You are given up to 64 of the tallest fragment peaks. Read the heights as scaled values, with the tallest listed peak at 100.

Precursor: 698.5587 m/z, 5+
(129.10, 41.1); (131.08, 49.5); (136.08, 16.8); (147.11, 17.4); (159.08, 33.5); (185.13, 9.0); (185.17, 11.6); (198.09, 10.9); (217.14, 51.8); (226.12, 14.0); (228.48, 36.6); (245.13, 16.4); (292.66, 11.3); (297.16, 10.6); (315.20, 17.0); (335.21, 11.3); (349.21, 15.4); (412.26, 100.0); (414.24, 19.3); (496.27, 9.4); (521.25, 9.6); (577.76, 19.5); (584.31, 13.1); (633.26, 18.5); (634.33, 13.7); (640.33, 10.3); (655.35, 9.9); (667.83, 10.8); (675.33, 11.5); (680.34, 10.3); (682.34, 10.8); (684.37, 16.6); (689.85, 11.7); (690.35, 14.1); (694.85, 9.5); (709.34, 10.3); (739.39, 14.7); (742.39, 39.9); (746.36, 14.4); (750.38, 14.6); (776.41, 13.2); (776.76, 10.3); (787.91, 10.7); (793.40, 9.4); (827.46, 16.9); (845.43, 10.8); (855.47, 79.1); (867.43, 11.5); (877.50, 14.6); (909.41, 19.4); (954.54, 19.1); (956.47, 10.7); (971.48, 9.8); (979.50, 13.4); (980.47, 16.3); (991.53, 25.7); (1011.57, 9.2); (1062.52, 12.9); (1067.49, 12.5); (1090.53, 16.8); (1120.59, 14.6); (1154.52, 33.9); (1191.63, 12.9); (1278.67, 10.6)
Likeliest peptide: SAPSRATALVGTGAPGHPQASPGAASAENGGTHLPPAK
How sure: 0.99
Mods: none
Intensity explained: 50%
Bond coverage: 19 of 37
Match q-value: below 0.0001
Protein: BTB/POZ domain-containing protein KCTD18 (KCTD18, Q6PI47)
Location: 326-363
Protein's organism: Homo sapiens
Precursor neutral mass: 3487.757 Da
Fragment annotation:
mz,ion
129.10,y(1)-H2O
131.08,a(2)
147.11,y(1)
159.08,b(2)
185.13,internal AL
226.12,internal PQ
297.16,internal PQA
315.20,y(3)
412.26,y(4)
496.27,y(10)++
675.33,y(14)++
690.35,b(23)+++
739.39,y(16)++
742.39,b(8)
750.38,y(24)+++
787.91,y(17)++
855.47,b(9)
877.50,y(9)
954.54,b(10)
979.50,y(21)++
991.53,y(10)
1011.57,b(11)
1120.59,y(11)
1191.63,y(12)
1278.67,y(13)

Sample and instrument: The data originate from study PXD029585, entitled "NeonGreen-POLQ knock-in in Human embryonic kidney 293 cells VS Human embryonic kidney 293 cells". The biological material was derived from Homo sapiens. Nuclear extracts (5 mg) immunoprecipitated with mNeonGreen-Trap magnetic agarose beads, on-bead trypsin/LysC digestion, C18 StageTip desalting; label-free nanoLC-MS/MS on Orbitrap Exploris 480. Experimental condition: strain: HEK-293T; material: nuclear extract; extract: mNeonGreen-Trap immunoprecipitation. enzyme=trypsin. Data were collected with HCD fragmentation on Orbitrap Exploris 480.